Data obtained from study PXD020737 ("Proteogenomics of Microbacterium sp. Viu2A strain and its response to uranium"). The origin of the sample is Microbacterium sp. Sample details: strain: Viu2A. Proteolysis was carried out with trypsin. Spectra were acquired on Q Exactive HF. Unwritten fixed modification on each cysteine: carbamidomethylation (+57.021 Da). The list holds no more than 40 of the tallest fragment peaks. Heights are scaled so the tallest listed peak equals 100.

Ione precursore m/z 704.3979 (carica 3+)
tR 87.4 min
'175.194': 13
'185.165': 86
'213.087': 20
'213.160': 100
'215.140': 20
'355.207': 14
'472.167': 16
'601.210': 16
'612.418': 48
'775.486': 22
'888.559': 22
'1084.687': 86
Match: VILTPDSGDEPVIYPVLKR
Match confidence: probable
Modifications: none | Chemical formula: C97H159N23O29 | Error: +2.1 ppm | Bonds covered: 5 of 18 | Observed mass: 2110.172 Da
Peak labels: 185.165 a2, 213.087 internal PD, 213.160 b2, 215.140 internal LT, 472.167 internal PDSGD, 601.210 internal PDSGDE, 612.418 y5, 775.486 y6, 888.559 y7, 1084.687 y9